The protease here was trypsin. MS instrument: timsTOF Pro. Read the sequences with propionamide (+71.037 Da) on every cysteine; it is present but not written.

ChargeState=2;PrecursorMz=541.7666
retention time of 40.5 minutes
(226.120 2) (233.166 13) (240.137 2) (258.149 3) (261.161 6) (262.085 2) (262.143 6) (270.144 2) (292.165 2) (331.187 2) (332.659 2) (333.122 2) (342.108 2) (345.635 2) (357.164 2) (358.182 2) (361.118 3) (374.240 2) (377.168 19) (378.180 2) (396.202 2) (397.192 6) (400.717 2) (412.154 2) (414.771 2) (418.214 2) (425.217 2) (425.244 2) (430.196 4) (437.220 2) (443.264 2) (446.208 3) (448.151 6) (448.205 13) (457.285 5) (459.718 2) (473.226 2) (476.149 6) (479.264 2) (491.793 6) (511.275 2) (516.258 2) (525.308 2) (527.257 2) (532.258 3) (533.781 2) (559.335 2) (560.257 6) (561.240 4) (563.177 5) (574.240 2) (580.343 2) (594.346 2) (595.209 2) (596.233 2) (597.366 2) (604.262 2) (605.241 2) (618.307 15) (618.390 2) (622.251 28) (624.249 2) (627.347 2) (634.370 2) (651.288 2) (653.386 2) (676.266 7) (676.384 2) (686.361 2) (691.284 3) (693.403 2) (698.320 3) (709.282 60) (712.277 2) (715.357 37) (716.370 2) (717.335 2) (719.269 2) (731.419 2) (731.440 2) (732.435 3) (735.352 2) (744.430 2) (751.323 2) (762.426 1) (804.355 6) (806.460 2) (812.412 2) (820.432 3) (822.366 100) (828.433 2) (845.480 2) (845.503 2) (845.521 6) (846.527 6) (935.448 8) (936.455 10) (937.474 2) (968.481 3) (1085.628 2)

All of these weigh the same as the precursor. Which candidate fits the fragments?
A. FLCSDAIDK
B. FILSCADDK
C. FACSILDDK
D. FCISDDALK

B

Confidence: 0.99
Ion assignments: 262.143 [y2], 377.168 [y3], 448.205 [y4], 622.251 [y5], 709.282 [y6], 822.366 [y7], 935.448 [y8], 261.161 [b2], 374.240 [b3], 430.196 [y4-H2O], 804.355 [y7-H2O], 459.718 [y8-NH3²⁺], 443.264 [b4-H2O], 233.166 [a2], 262.085 [int. SC], 333.122 [int. SCA], 361.118 [int. CAD], 446.208 [int. LSCA], 448.151 [int. SCAD]